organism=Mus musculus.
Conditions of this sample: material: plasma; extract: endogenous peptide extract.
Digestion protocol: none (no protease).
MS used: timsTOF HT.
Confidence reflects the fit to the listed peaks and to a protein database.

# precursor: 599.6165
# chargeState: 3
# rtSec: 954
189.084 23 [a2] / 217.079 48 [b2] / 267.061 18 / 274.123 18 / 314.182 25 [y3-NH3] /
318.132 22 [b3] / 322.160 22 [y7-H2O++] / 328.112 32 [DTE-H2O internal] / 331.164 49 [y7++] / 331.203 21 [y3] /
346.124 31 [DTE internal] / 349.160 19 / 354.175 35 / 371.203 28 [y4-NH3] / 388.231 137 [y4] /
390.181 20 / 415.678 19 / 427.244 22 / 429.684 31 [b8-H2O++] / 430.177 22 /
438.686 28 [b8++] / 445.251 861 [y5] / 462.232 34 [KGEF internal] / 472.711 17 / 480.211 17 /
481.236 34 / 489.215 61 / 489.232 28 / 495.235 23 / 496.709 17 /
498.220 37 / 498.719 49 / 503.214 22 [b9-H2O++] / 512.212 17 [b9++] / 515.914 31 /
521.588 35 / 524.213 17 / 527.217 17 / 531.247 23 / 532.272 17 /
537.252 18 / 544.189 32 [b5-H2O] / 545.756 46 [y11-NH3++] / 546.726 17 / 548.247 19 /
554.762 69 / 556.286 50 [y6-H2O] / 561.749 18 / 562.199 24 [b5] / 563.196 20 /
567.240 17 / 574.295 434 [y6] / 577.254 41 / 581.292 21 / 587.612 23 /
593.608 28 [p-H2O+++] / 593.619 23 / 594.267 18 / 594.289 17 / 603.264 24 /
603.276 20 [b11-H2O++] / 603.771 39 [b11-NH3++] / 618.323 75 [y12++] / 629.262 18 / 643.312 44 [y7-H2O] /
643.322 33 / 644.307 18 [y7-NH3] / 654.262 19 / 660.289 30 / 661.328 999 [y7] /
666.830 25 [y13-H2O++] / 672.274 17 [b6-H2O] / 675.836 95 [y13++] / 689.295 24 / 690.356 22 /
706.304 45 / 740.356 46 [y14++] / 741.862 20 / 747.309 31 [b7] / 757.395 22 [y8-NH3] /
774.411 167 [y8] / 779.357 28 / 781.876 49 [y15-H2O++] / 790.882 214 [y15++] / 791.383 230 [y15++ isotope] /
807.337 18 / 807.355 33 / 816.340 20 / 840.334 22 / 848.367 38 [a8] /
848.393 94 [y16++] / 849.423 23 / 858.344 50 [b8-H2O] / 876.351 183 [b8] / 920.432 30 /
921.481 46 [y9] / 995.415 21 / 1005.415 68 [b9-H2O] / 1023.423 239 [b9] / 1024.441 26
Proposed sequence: TDTEDKGEFLSEGGGVR
Confidence: 99%
Modified residues: none; Molecular formula: C74H117N21O31; Bonds covered: 13 of 16; Organism: Mus musculus; Neutral mass: 1795.828 Da; Residues whose order the peaks leave open: K6-G7, G15-R17